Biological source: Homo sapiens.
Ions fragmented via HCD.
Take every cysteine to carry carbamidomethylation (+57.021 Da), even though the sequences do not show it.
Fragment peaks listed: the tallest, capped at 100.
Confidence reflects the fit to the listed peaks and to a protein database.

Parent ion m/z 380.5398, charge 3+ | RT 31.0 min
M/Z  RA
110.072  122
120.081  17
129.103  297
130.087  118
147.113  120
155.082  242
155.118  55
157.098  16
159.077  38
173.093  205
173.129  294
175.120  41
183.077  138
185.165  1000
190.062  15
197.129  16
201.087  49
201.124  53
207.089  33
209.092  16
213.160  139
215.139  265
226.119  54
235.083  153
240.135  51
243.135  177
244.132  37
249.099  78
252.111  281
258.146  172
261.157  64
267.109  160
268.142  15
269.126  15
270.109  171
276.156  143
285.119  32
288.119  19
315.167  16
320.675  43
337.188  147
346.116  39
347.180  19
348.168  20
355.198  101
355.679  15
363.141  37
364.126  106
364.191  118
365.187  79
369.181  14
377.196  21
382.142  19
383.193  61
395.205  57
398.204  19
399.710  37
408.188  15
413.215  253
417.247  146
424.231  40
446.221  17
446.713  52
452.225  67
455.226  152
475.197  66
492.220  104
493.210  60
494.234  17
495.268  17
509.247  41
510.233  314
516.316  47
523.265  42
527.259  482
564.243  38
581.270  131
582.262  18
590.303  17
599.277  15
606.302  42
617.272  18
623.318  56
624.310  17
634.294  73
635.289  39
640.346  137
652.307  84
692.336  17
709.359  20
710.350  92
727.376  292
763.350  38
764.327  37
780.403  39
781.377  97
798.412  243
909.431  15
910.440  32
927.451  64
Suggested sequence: VIEASINHEK [99%]
Chemical formula: C49H82N14O17
Theoretical neutral mass: 1138.5982 Da
Mass error: -0.6 ppm
Intensity explained: 70%
Bonds covered: 8 of 9
From protein: 26S proteasome non-ATPase regulatory subunit 3 (PSMD3, O43242)
Ion assignments:
- a(2), 185.17
- y(4), 527.26
- y(4)-NH3, 510.23
- y(1)-H2O, 129.10
- internal-SI-CO, 173.13
- y(6), 727.38
- internal-NH, 252.11
- internal-IE-CO, 215.14
- y(3), 413.22
- y(7), 798.41
- internal-EA-CO, 173.09
- internal-IE, 243.14
- y(2)-H2O, 258.15
- internal-EAS-H2O, 270.11
- internal-HE, 267.11
- y(8)-H2O++, 455.23
- y(2), 276.16
- b(2), 213.16
- internal-EA-H2O, 183.08
- y(5), 640.35
- H immonium, 110.07
- y(1), 147.11
- y(6)++, 364.19
- y(1)-NH3, 130.09
- y(6)-NH3, 710.35
- internal-HE-H2O, 249.10
- internal-SINH, 452.23
- y(8), 927.45
- y(3)-H2O, 395.21
- y(5)-NH3, 623.32
- internal-SI, 201.12
- internal-EA, 201.09
- y(5)++, 320.68
- y(4)-H2O, 509.25
- y(7)-H2O, 780.40
- internal-AS, 159.08
- y(7)++, 399.71
- y(6)-H2O, 709.36
- internal-EAS, 288.12
- internal-INHE, 494.23
- internal-SIN, 315.17
- y(6)-NH3++, 355.68